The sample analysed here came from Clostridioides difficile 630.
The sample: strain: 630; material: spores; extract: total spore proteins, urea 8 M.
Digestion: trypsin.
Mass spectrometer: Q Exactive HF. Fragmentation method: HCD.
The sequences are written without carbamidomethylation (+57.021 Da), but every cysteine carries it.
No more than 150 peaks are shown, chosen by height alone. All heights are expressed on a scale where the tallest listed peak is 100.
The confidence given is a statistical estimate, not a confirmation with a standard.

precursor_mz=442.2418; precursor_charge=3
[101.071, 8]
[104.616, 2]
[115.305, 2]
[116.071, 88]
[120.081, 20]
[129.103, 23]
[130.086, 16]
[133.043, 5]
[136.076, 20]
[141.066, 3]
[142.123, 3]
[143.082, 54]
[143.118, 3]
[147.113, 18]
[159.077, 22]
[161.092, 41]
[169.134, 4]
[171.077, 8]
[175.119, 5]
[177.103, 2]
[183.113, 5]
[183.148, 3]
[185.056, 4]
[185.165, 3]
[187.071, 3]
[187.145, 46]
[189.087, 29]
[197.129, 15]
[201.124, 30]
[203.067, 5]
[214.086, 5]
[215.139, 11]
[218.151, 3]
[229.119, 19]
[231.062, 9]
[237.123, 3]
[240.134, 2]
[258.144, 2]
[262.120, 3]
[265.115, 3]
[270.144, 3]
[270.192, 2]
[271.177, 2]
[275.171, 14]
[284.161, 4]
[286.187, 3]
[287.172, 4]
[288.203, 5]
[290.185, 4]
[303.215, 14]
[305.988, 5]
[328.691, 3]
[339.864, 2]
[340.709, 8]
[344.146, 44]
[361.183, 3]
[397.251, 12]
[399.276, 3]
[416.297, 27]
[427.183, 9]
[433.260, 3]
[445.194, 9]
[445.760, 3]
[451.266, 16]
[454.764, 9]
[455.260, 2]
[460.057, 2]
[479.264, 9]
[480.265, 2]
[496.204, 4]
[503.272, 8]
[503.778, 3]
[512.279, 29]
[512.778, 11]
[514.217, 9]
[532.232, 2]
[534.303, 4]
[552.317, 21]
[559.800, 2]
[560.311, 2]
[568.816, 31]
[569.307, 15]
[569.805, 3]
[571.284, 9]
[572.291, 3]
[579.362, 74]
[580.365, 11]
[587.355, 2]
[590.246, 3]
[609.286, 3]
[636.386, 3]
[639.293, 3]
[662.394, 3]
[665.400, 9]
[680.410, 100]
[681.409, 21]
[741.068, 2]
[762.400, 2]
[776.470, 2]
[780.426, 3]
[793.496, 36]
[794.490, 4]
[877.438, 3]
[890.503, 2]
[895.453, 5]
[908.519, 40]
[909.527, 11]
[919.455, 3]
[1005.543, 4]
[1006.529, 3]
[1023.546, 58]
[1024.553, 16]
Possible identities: {"STIDDLTYIRK": "99%"}
Calculated monoisotopic mass: 1323.7034 Da
Precursor error: +0.1 ppm
Share of listed intensity explained: 67%
Bond coverage: 9 of 10
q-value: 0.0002
Organism: Clostridioides difficile
Residues the ladder does not order: S1-T2
What each peak is:
| m/z | ion |
|---|---|
| 680.410 | y5+ |
| 579.362 | y4+ |
| 1023.546 | y8+ |
| 187.145 | TI-CO internal |
| 344.146 | IDD internal |
| 161.092 | a2+ |
| 908.519 | y7+ |
| 793.496 | y6+ |
| 568.816 | y9++ |
| 201.124 | ID-CO internal |
| 512.279 | y8++ |
| 189.087 | b2+ |
| 416.297 | y3+ |
| 129.103 | y1-H2O+ |
| 681.409 | y5+ iso1 |
| 136.076 | imm(Y) |
| 229.119 | ID internal |
| 147.113 | y1+ |
| 130.086 | y1-NH3+ |
| 1024.553 | y8+ iso1 |
| 197.129 | TI-H2O internal |
| 303.215 | y2+ |
| 397.251 | y6++ |
| 215.139 | TI internal |
| 512.778 | y8++ iso1 |
| 580.365 | y4+ iso1 |
| 909.527 | y7+ iso1 |
| 231.062 | DD internal |
| 445.194 | TIDD internal |
| 514.217 | b5-H2O+ |
| 454.764 | y7++ |
| 340.709 | y5++ |
| 503.272 | y8-H2O++ |
| 171.077 | b2-H2O+ |
| 203.067 | DD-CO internal |
| 284.161 | b3-H2O+ |
| 534.303 | TYIR internal |
| 1005.543 | y8-H2O+ |
| 290.185 | y4++ |
| 286.187 | y2-NH3+ |
| 433.260 | YIR internal |
| 399.276 | y3-NH3+ |
| 662.394 | y5-H2O+ |
| 445.760 | y7-H2O++ |
| 503.778 | y8-H2O++ iso1 |
| 1006.529 | y8-NH3+ |
| 776.470 | y6-NH3+ |
| 890.503 | y7-H2O+ |
| 532.232 | b5+ |
| 560.311 | y9-NH3++ |
| 270.192 | IR internal |